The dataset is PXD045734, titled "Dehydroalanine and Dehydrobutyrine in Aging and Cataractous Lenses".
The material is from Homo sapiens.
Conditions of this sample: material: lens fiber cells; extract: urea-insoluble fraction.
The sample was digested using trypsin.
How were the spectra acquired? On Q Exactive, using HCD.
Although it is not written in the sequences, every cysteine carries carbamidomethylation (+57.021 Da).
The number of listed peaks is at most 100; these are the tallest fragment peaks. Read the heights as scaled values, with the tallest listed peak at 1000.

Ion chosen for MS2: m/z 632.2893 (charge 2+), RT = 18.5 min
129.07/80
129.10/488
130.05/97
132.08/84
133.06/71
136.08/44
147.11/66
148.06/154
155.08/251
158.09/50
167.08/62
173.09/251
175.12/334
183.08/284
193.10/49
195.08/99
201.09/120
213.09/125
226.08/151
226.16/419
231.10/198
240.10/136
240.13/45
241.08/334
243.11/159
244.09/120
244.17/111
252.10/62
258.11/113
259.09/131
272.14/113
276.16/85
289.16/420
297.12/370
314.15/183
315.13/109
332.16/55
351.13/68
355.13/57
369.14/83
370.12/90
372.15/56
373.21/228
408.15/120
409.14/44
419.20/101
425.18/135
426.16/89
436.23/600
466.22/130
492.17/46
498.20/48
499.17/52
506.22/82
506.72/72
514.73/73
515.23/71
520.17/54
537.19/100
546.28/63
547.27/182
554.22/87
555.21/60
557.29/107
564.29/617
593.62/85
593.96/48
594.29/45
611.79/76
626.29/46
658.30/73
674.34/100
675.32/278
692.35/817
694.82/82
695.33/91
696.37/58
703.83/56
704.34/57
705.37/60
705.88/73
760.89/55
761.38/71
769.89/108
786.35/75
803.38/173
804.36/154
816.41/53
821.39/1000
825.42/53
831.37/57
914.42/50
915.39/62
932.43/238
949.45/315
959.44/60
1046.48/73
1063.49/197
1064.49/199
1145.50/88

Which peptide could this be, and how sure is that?
EANQQ(deam)QQFNR
How sure: 99%

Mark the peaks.
175.12: y1
289.16: y2
436.23: y3
564.29: y4
692.35: y5
821.39: y6
949.45: y7
1063.49: y8
201.09: b2
315.13: b3
158.09: y1-NH3
272.14: y2-NH3
419.20: y3-NH3
546.28: y4-H2O
547.27: y4-NH3
675.32: y5-NH3
804.36: y6-NH3
932.43: y7-NH3
183.08: b2-H2O
297.12: b3-H2O
425.18: b4-H2O
426.16: b4-NH3
554.22: b5-H2O
555.21: b5-NH3
173.09: a2
243.11: internal NQ
258.11: internal QQ(deam)
314.15: internal ANQ
372.15: internal NQQ(deam)
1064.49: y8 isotope

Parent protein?
Spectrin alpha chain, non-erythrocytic 1 (SPTAN1, Q13813), residues 676 to 685.

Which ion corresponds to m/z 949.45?
m/z: 949.45 | Ion: y7 | Description: the last 7 residues (QQQQFNR), charge 1+

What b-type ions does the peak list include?
b2 and b3.